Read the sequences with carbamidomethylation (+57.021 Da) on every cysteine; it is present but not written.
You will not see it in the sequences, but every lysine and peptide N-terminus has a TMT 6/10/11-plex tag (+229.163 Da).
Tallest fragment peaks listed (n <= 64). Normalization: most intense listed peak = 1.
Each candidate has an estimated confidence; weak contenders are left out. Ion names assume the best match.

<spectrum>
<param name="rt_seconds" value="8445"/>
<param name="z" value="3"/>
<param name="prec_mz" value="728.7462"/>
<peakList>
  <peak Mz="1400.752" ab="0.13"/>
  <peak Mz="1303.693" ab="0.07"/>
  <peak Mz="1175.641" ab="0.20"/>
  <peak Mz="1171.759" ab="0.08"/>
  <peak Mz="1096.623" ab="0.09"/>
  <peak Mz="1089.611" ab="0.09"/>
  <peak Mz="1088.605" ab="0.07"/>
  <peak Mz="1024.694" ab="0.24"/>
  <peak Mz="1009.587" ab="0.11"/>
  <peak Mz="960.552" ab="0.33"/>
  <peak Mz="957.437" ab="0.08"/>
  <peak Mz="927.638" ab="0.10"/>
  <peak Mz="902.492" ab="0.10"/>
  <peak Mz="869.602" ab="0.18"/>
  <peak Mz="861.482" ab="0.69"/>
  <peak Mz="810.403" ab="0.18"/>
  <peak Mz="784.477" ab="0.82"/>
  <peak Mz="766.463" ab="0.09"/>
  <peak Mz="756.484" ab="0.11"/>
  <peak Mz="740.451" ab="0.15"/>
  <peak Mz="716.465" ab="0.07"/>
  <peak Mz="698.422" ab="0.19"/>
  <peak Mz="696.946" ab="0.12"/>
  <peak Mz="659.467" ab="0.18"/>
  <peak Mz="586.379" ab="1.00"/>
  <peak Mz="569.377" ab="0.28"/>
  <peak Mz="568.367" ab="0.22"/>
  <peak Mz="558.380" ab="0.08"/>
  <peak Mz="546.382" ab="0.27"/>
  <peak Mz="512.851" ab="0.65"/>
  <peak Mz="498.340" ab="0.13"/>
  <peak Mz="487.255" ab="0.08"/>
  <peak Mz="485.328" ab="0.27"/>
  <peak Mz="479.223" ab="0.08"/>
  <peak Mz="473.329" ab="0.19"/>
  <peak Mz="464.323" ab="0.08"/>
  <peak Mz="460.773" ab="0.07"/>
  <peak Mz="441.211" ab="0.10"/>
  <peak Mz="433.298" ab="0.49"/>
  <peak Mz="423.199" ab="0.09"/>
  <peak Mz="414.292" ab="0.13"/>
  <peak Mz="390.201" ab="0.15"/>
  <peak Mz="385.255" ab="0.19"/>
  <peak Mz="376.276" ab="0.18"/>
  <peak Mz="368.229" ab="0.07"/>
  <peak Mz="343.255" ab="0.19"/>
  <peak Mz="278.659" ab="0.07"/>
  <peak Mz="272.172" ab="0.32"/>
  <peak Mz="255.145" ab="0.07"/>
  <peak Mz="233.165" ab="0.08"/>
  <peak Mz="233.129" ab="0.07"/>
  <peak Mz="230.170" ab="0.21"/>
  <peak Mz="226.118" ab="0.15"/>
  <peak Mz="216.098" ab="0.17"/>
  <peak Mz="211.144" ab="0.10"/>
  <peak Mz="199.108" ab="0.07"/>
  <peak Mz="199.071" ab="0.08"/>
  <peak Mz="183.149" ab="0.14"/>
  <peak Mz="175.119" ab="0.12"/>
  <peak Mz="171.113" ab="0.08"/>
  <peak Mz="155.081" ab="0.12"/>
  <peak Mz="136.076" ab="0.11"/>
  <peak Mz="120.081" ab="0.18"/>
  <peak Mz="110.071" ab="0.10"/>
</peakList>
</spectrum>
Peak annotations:
- b4+, 586.379
- b6+, 784.477
- y7+, 861.482
- y8+, 960.552
- y2+, 272.172
- y5+, 569.377
- b3+, 485.328
- b4-H2O+, 568.367
- whole tag, 230.170
- y10+, 1175.641
- y3+, 385.255
- y6+, 698.422
- b1+, 343.255
- internal SQ, 216.098
- internal PGA, 226.118
- internal LP-CO, 183.149
- y4+, 498.340
- y13+, 1400.752
- b2+, 414.292
- internal PG, 155.081
- y1+, 175.119
- b9+, 1009.587
- Imm-Y, 136.076
- a6+, 756.484
- internal LP, 211.144
- internal PGASQ, 441.211
- b6-H2O+, 766.463
- b10+, 1096.623
- y9+ 13C, 1089.611
- a4+, 558.380
- internal TP-CO, 171.113
- internal TP, 199.108
- y9+, 1088.605
- y2-NH3+, 255.145
- y12+, 1303.693
- y3-NH3+, 368.229
Peptide call: LAATPTPGASQVYEALLPR
Reliability: 99%
PTMs: only the fixed ones
Monoisotopic mass: 2183.2153 Da
Explained intensity: 62%
Backbone bonds with an ion: 16 of 18
Neutral mass: 2183.217 Da
Stretches of unproven order: P5-T6, G8-A9

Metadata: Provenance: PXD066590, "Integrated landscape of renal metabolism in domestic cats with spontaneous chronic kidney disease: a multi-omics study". The sample under study is from Felis catus. Sample details: material: kidney medulla. Proteolytic enzyme: trypsin. For these measurements the instrument was Orbitrap Fusion Lumos.